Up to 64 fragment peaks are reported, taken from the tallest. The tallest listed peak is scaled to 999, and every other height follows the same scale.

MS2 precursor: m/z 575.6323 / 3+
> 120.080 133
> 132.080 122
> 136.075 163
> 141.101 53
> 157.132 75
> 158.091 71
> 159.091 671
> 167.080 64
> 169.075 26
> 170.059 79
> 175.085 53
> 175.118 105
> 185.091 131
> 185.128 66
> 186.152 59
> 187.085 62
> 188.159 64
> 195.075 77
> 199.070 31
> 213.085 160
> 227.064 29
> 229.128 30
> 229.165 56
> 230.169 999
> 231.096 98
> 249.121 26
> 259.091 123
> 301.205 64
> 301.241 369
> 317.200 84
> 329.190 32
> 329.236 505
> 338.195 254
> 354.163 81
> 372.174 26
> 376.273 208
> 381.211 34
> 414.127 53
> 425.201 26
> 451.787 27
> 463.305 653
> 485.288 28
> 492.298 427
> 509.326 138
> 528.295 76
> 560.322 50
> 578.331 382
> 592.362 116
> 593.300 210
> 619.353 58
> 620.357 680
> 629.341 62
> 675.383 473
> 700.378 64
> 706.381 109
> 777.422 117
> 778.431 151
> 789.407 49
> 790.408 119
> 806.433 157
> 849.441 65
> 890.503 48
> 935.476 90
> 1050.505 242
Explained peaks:
* 230.169 = whole tag
* 620.357 = b3
* 159.091 = imm W
* 463.305 = y2
* 329.236 = b1
* 675.383 = y4
* 492.298 = b2
* 578.331 = y3
* 301.241 = a1
* 338.195 = y4^2
* 1050.505 = b6
* 376.273 = y1
* 136.075 = imm Y
* 213.085 = DP internal
* 806.433 = b4
* 185.091 = DP-CO internal
* 790.408 = y5
* 592.362 = a3
* 935.476 = b5
* 560.322 = y3-H2O
* 789.407 = b4-NH3
* 329.190 = y4-H2O^2
Rank 1: [+229.1629]-VYQWEDPDSK[+229.1629] 99%
Chemical formula: C73[13C]8H119N15[15N]2O24
Theoretical neutral mass: 1723.8823 Da
Precursor mass error: -4.2 ppm
Explained intensity: 70%
Cleavages seen: 9 of 9
From protein: Fatty acid synthase (Fasn, P12785)
Protein positions: 958-967
Species: Rattus norvegicus
Neutral mass: 1723.875 Da
Order not shown by the fragments: none

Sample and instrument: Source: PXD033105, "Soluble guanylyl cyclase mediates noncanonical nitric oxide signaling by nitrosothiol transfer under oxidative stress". Species in the dataset: Mus musculus and Rattus norvegicus. Digested with trypsin. The spectra were recorded on Q Exactive HF.